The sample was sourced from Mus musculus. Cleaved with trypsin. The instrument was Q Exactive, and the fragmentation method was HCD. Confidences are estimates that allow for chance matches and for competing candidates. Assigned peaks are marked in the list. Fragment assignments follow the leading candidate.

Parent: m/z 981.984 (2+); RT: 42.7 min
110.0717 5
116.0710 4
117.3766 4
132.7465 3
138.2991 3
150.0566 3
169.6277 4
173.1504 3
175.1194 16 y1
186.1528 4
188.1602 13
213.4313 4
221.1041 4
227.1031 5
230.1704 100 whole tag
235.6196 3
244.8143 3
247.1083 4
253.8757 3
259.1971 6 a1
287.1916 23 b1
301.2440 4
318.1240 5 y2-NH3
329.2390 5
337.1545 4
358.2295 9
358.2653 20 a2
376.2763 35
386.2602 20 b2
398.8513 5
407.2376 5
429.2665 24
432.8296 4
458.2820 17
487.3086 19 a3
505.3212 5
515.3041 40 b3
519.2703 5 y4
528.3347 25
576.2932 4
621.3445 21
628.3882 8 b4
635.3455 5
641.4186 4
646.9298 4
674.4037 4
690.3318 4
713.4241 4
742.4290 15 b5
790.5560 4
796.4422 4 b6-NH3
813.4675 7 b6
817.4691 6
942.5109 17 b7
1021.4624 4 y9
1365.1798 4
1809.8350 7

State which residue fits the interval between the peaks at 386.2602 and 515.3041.
Delta = 129.0439; match: glutamate (E) (residue mass 129.0426).

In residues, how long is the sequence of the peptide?
Length: 16 residues.

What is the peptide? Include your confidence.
{"[TMT6plex]-GVEINAEAGNMEAIC[Carbamidomethyl]R": "99%"}

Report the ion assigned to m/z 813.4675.
The ion b6 accounts for m/z 813.4675: the first 6 residues (GVEINA), charge 1+.